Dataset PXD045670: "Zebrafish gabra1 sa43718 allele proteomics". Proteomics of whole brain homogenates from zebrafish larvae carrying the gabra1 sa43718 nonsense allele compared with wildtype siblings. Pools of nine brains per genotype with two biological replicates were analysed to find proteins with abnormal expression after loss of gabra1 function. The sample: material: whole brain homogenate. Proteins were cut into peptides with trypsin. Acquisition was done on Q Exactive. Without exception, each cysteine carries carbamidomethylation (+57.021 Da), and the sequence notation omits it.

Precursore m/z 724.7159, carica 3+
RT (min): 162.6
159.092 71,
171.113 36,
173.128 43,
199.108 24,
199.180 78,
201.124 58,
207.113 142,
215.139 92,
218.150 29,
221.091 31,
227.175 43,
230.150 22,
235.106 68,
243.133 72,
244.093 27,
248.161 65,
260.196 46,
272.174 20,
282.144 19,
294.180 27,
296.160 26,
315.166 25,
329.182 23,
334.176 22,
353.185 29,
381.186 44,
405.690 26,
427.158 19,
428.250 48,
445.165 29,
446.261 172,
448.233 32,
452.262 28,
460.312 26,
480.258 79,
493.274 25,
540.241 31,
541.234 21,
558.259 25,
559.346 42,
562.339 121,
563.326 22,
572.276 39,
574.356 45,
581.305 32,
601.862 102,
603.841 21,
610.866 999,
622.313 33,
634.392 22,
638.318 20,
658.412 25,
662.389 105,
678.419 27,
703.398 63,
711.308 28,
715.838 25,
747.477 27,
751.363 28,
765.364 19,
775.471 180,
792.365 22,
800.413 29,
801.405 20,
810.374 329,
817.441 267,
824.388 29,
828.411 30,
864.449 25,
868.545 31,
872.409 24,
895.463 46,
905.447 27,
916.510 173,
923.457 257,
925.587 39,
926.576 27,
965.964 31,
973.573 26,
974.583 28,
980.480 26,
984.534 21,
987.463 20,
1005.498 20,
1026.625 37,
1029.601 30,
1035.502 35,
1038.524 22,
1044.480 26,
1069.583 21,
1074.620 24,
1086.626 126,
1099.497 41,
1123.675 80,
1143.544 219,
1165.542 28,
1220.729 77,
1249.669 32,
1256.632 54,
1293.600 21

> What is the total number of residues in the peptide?
21 residues in total.

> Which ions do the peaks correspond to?
810.374 b9; 817.441 y7; 923.457 b10; 1143.544 b12; 916.510 y8; 1086.626 y10; 480.258 b5; 703.398 y6; 1256.632 b13; 428.250 internal NSLI; 260.196 y2; 895.463 a10; 574.356 y5; 381.186 b4; 572.276 b12++; 581.305 b6; 1249.669 y11; 1029.601 y9; 445.165 internal NENS; 800.413 y7-NH3; 452.262 a5; 905.447 b10-H2O; 460.312 y4; 405.690 b9++; 315.166 internal NSL; 334.176 internal IYG; 792.365 b9-H2O; 1069.583 y10-NH3; 638.318 b7

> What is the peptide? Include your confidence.
1. VGSHVTGGDIYGLVNENSLIK	99%
Apparently also in the isolation window: IEWLEAHQDADLEEFQAK/3 at m/z 724.68, with 218.150 y2; 243.133 b2; 493.274 y4; 751.363 y6; 864.449 y7; 1165.542 y10; 1293.600 y11